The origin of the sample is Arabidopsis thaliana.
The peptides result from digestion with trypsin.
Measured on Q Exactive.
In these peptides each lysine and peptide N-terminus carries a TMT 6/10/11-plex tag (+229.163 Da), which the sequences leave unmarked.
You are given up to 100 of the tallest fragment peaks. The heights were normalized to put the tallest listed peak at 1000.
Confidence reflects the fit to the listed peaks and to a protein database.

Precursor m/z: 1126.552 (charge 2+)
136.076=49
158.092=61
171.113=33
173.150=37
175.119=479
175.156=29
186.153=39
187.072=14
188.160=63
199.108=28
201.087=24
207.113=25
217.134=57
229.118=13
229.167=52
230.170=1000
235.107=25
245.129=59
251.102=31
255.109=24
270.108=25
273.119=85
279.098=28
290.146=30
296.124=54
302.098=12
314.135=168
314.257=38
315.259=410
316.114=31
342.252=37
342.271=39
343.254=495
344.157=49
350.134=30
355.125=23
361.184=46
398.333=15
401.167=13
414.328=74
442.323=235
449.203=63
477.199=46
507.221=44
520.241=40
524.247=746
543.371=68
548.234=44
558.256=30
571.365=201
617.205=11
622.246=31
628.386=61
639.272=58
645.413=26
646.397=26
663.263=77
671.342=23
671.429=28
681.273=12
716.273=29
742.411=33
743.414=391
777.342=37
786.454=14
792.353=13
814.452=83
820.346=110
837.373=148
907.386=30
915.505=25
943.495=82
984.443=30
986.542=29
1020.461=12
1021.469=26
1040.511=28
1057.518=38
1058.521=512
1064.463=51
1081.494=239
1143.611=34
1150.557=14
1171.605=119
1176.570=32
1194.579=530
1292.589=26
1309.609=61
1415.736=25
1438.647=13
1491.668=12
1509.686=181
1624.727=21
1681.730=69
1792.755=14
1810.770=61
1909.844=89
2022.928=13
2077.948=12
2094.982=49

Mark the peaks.
tag ion = 230.17 | y_4 = 524.25 | y_10 = 1194.58 | b_8 = 1058.52 | b_1 = 343.25 | y_1 = 175.12 | a_1 = 315.26 | b_5 = 743.41 | y_9 = 1081.49 | b_2 = 442.32 | b_3 = 571.37 | y_13 = 1509.69 | internal PTD = 314.14 | y_7 = 837.37 | b_9 = 1171.61 | y_7-17 = 820.35 | y_17 = 1909.84 | y_2-17 = 273.12 | b_6 = 814.45 | b_7 = 943.50 | internal PTDYAD = 663.26 | a_2 = 414.33 | y_15 = 1681.73 | a_3 = 543.37 | b_4 = 628.39 | y_1-17 = 158.09 | y_11 = 1309.61 | y_16 = 1810.77 | internal PF = 245.13 | y_5 = 639.27 | internal PF-28 = 217.13 | internal PTD-18 = 296.12 | y_9-17 = 1064.46 | imm Y = 136.08 | y_3-17 = 344.16 | internal PTDY = 477.20 | y_3 = 361.18 | internal PTDYA = 548.23 | y_4-17 = 507.22 | a_9 = 1143.61 | internal PT-28 = 171.11 | y_10-18 = 1176.57 | y_5-17 = 622.25 | internal DY-28 = 251.10 | internal DAE = 316.11 | y_2 = 290.15 | y_8 = 984.44 | internal PFPTD = 558.26 | internal DYA = 350.13 | b_8-18 = 1040.51 | internal DY = 279.10 | internal PT = 199.11 | y_11-17 = 1292.59 | a_7 = 915.51 | b_11 = 1415.74 | internal YA-28 = 207.11 | internal YA = 235.11 | internal AE = 201.09 | y_14 = 1624.73 | a_6 = 786.45 | internal EG = 187.07 | y_16-18 = 1792.76 | internal VE = 229.12 | internal VEGD = 401.17 | y_12 = 1438.65 | internal EGD = 302.10 | y_13-18 = 1491.67

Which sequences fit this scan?
IVEGDAEDLPFPTDYADR (99%)